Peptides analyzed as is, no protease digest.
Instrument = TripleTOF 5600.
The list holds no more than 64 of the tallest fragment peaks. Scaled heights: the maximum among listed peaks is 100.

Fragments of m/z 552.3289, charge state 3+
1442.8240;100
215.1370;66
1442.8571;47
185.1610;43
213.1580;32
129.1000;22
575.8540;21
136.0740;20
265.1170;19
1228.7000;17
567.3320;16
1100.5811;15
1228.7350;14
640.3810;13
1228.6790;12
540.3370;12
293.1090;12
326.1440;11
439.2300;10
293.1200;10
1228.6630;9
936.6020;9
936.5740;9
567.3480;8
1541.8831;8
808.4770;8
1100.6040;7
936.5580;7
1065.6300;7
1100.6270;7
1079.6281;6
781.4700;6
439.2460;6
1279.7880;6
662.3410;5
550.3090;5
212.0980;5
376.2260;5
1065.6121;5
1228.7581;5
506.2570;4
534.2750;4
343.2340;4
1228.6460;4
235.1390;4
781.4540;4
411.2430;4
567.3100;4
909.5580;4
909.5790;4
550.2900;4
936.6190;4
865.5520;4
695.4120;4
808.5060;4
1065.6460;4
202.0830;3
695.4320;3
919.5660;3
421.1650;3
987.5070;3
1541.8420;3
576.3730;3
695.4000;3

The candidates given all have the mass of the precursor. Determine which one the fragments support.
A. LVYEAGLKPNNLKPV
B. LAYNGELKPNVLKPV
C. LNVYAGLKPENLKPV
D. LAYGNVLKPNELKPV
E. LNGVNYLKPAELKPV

Which one? A, LVYEAGLKPNNLKPV. A count of matched b and y ions gives 13 for A, 4 for B, 3 for C, 3 for D and 3 for E.

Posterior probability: 99%
Explained peaks:
136.0740	immonium Y
185.1610	a2
213.1580	b2
215.1370	y2
265.1170	internal YE-CO
293.1200	internal YE
326.1440	internal PNN
343.2340	y3
376.2260	b3
439.2300	internal PNNL
540.3370	y10 2+
567.3320	y11-NH3 2+
575.8540	y11 2+
640.3810	y12 2+
781.4540	y7
909.5580	y8
1079.6281	y10
1279.7880	y12
1442.8240	y13
1541.8831	y14